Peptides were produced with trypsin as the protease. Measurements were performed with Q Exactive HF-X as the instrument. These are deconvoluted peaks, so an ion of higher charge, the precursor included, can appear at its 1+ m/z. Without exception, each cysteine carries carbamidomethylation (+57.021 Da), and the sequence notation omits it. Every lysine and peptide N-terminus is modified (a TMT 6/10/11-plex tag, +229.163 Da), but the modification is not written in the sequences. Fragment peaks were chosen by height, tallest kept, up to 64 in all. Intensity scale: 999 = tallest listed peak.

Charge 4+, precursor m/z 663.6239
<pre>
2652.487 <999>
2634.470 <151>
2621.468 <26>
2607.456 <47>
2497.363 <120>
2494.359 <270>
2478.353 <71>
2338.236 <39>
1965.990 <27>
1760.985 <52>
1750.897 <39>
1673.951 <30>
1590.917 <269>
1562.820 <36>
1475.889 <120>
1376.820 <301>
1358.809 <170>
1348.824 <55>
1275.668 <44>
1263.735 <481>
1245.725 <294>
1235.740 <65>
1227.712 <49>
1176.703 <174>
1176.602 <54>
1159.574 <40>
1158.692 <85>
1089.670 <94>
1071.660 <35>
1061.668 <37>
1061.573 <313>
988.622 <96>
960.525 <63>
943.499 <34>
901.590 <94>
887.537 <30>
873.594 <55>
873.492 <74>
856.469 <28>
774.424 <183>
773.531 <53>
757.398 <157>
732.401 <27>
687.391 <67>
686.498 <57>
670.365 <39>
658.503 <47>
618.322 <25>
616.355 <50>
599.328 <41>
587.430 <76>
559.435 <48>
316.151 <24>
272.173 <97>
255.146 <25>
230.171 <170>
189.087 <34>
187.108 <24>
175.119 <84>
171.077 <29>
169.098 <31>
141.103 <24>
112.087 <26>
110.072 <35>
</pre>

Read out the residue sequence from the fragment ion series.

In neutral form, the 4+ precursor at m/z 663.6239 has a mass of 2650.466 Da.

With water plus a proton (19.018) as the starting point, the y ladder from the C-terminus reads:
y1 175.119: +156.101 = R
y2 272.173: +97.054 = P
y? 616.355: +344.182 = residues not identified by this step
y? 687.391: +71.036 = A
y? 774.424: +87.033 = S
y? 873.492: +99.068 = V
y? 960.525: +87.033 = S
y? 1061.573: +101.048 = T
y? 1176.602: +115.029 = D
y? 1275.668: +99.066 = V
y? 1562.820: +287.152 = a gap, perhaps M + R
y? 1750.897: +188.077 = a gap, perhaps G + M, or S + T
y? 1965.990: +215.093 = a gap, perhaps N + T, or Q + S
Gap between the last y ion and the whole peptide (MH+): 685.48 = a gap, perhaps K(+229.16) + V, after taking off the terminal +229.16

b-ion series, N-terminus onward, starting at 1.007 (a proton):
b1 587.430: +586.423 = K(+229.16) with the terminal +229.16
b2 686.498: +99.068 = V
b3 773.531: +87.033 = S
b4 901.590: +128.059 = Q
b5 988.622: +87.032 = S
b6 1089.670: +101.048 = T
b7 1176.703: +87.033 = S
b8 1263.735: +87.032 = S
b9 1376.820: +113.085 = L/I
b10 1475.889: +99.069 = V
b11 1590.917: +115.028 = D

Partial sequence: KVSQSTSSLVDTSVSA<gap 344.182>PR. Leu and Ile weigh the same, so both are written L.

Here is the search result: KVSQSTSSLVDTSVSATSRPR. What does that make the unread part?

TSR weighs 344.181, for the gap of 344.182.
Whole peptide: calculated 2650.466 Da, measured 2650.466.

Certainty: almost certain
Peak assignments: 112.087: imm. R-17, 169.098: internal-VS-18, 171.077: internal-ST-18, 175.119: y1, 187.108: internal-VS, 189.087: internal-ST, 230.171: intact tag, 255.146: y2-17, 272.173: y2, 316.151: internal-VDT, 559.435: a1, 587.430: b1, 599.328: y5-17, 616.355: y5, 658.503: a2, 670.365: y6-17, 686.498: b2, 687.391: y6, 757.398: y7-17, 773.531: b3, 774.424: y7, 856.469: y8-17, 873.492: y8, 873.594: a4, 901.590: b4, 943.499: y9-17, 960.525: y9, 988.622: b5, 1061.573: y10, 1071.660: b6-18, 1089.670: b6, 1158.692: b7-18, 1159.574: y11-17, 1176.602: y11, 1176.703: b7, 1235.740: a8, 1245.725: b8-18, 1263.735: b8, 1275.668: y12, 1348.824: a9, 1358.809: b9-18, 1376.820: b9, 1475.889: b10, 1562.820: y15, 1590.917: b11, 1673.951: b12-18, 1750.897: y17, 1760.985: b13-18, 1965.990: y19